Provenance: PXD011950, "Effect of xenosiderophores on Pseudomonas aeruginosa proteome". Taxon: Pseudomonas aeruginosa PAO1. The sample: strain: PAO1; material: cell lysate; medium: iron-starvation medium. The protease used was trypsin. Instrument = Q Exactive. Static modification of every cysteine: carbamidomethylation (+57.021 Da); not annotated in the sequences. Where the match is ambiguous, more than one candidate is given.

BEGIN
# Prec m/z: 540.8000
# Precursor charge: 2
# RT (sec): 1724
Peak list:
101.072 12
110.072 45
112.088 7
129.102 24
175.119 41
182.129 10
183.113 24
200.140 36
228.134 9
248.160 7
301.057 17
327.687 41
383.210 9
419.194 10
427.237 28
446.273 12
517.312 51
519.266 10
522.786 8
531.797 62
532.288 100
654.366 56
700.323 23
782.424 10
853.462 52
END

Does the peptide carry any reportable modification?
No reportable modification.

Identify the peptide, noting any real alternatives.
QVAQHASALR - secure, 99%

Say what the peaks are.
* 101.072 = a1
* 110.072 = Imm-H
* 112.088 = Imm-R-NH3
* 175.119 = y1
* 200.140 = a2
* 228.134 = b2
* 327.687 = y6 2+
* 446.273 = y4
* 517.312 = y5
* 531.797 = precursor-H2O 2+
* 532.288 = precursor-NH3 2+
* 654.366 = y6
* 782.424 = y7
* 853.462 = y8